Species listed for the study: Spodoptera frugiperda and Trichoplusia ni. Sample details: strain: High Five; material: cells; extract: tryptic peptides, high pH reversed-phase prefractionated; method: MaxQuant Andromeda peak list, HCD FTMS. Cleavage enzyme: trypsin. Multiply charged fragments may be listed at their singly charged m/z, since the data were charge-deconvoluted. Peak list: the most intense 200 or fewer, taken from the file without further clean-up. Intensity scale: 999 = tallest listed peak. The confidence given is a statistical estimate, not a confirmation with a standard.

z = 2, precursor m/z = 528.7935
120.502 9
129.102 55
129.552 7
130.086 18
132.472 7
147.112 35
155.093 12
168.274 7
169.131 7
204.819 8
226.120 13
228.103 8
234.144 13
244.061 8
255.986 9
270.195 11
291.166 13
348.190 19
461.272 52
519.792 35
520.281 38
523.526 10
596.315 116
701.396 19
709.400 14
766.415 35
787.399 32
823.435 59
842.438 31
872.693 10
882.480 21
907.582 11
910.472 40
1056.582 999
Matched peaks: 129.102 [y_1-18]; 130.086 [y_1-17]; 147.112 [y_1]; 234.144 [y_2]; 270.195 [b_2]; 291.166 [y_3]; 348.190 [y_4]; 461.272 [y_5]; 519.792 [parent-18^2]; 520.281 [parent-17^2]; 596.315 [b_5]; 709.400 [b_6]; 766.415 [b_7]; 787.399 [y_8]; 823.435 [b_8]; 882.480 [y_9-18]; 910.472 [b_9]; 1056.582 [parent]
Potential peptides:
1. RIPNDLGGSK, probability 99%
Mods: none
Theoretical neutral mass: 1055.5724 Da
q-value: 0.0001
Protein's organism: Trichoplusia ni
Order not fixed by the main ion series: R1-I2, P3-D5